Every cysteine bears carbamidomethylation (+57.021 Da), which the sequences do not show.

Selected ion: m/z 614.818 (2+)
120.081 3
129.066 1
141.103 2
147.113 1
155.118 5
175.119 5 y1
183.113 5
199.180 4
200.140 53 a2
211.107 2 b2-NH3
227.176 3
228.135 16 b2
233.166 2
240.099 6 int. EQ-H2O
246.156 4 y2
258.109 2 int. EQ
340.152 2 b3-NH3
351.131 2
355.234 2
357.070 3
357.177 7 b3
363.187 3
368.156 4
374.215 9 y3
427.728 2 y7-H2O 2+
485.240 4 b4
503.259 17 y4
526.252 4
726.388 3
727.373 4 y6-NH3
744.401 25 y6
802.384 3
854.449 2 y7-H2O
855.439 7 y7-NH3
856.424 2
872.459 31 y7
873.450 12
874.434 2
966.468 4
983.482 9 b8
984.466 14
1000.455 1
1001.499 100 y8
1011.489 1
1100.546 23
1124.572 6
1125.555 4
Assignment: NIEQQLEQAR (prob. 0.99)
Molecular formula: C50H85N17O19
Monoisotopic mass: 1227.6208 Da
Backbone bonds with an ion: 7 of 9
Precursor neutral mass: 1227.621 Da

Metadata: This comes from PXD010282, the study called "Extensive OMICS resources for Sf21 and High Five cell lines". Species listed for the study: Spodoptera frugiperda and Trichoplusia ni. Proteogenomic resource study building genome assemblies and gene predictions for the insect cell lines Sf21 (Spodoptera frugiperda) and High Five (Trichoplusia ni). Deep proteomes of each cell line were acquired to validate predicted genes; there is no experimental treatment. Conditions of this sample: strain: High Five; material: cells; extract: tryptic peptides, high pH reversed-phase prefractionated; method: MaxQuant Andromeda peak list, HCD FTMS. The proteins had been digested by trypsin. Processing: isotope clusters collapsed and converted to charge 1; other peaks left as measured.